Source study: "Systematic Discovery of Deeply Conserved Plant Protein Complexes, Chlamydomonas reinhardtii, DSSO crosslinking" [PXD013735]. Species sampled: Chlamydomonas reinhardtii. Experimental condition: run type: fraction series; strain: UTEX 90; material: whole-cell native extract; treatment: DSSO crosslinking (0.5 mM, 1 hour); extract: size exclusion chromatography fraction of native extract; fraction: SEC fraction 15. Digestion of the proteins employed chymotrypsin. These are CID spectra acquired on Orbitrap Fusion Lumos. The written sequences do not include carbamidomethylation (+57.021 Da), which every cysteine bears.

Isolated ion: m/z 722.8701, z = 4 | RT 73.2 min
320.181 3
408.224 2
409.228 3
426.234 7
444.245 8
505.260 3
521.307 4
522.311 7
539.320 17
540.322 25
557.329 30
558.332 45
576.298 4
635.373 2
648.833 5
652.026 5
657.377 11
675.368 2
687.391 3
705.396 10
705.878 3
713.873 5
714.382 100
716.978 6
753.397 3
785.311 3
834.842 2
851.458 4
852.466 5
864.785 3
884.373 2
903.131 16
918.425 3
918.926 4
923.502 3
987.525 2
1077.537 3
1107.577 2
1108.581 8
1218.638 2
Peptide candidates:
* LLADVVVTEIPEKEKAPAPAAGGGDYDY	55%
* IIGQQEEM[+15.9949]NAVRECQKLGIKMFHI	5%
Different peptides fit this precursor.
Neutral mass: 2887.451 Da
Fragment ions, assuming the first:
903.131 → b27+++
918.926 → y18++ M+1
918.425 → y18++
864.785 → b26+++
635.373 → b18+++